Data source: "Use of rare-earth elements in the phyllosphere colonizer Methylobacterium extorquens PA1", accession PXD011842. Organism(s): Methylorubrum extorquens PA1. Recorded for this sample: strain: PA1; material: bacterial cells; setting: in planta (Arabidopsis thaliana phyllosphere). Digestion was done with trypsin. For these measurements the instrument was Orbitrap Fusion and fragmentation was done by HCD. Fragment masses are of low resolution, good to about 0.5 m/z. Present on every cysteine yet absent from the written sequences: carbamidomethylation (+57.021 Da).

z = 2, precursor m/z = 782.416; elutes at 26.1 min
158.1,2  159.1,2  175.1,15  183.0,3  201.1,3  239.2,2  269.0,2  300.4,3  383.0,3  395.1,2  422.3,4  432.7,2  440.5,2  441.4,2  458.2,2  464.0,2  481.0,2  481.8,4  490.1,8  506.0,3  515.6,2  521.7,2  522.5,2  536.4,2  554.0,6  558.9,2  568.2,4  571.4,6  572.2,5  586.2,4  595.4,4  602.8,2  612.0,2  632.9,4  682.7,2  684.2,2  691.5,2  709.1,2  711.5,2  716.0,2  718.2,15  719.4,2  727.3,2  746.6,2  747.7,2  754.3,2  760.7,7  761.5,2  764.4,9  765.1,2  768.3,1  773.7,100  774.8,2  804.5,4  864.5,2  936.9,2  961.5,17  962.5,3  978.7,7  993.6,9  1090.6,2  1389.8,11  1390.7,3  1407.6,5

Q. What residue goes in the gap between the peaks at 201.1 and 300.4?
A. Spacing 99.3 -> valine (V), residue mass 99.1.

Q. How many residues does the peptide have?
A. Residues: 15.

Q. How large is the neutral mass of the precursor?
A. Applying (m/z − 1.00728) × 2 yields 1562.817 Da.

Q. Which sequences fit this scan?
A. EAVGTQPPGRPLGER, high

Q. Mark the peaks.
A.
mz,ion
175.1,y1
183.0,b2-18
201.1,b2
300.4,b3
490.1,y9(2+)
554.0,y10(2+)
568.2,b6-18
571.4,y5
586.2,b6
632.9,y12(2+)
682.7,y13(2+)
718.2,y14(2+)
773.7,precursor-18(2+)
961.5,y9-17
962.5,y9-17 13C
978.7,y9
993.6,b10
1389.8,b14
1390.7,b14 13C

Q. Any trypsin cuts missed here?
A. Missed cleavages: none.

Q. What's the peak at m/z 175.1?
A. You are looking at y1 at m/z 175.1, which corresponds to the last residue (R), charge 1+.